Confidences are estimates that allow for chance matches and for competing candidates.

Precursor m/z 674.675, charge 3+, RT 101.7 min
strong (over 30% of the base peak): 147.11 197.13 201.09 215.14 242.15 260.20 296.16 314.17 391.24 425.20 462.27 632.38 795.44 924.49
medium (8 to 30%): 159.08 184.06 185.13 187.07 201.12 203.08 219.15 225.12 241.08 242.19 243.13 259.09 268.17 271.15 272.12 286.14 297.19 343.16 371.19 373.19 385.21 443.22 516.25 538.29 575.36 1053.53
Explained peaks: 147.11 (y1+ +K), 260.20 (y2+ +L), 391.24 (y3+ +M), 462.27 (y4+ +A), 575.36 (y5+ +L), 632.38 (y6+ +G), 795.44 (y7+ +Y), 924.49 (y8+ +E), 1053.53 (y9+ +E), 243.13 (b2+ +EL), 314.17 (b3+ +A), 443.22 (b4+ +E), 242.19 (y2-H2O+), 225.12 (b2-H2O+), 296.16 (b3-H2O+), 425.20 (b4-H2O+), 538.29 (b5-H2O+), 215.14 (a2+), 159.08 (int(DA-CO)), 185.13 (int(LA)), 187.07 (int(DA)), 201.09 (int(AE)), 203.08 (int(AM)), 241.08 (int(EE-H2O)), 242.15 (int(IAG)), 259.09 (int(EE)), 272.12 (int(GVD)), 286.14 (int(VDA)), 343.16 (int(AGVD)), 371.19 (int(EIAG)), 373.19 (int(GLAM)), 385.21 (int(AEIA))
Sequence: ELAEIAGVDAEEYGLAMLK [99%]
Modified residues: none
Formula: C89H144N20O31S
Intensity explained: 89%
Bond coverage: 12 of 18
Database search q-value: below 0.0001
Source protein: Probable manganese-dependent inorganic pyrophosphatase (ppaC, A0A0B6AIG3)
Position in protein: 168-186
Protein's organism: Priestia megaterium
Measured neutral mass: 2021.003 Da

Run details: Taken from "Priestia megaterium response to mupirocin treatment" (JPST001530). The sample was sourced from Priestia megaterium NBRC 15308 = ATCC 14581. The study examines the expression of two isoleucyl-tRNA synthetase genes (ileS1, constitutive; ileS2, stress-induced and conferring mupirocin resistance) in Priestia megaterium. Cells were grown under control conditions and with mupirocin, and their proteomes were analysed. Experimental condition: strain: NBRC 15308 (ATCC 14581). For digestion, trypsin was used. Instrument = Q Exactive.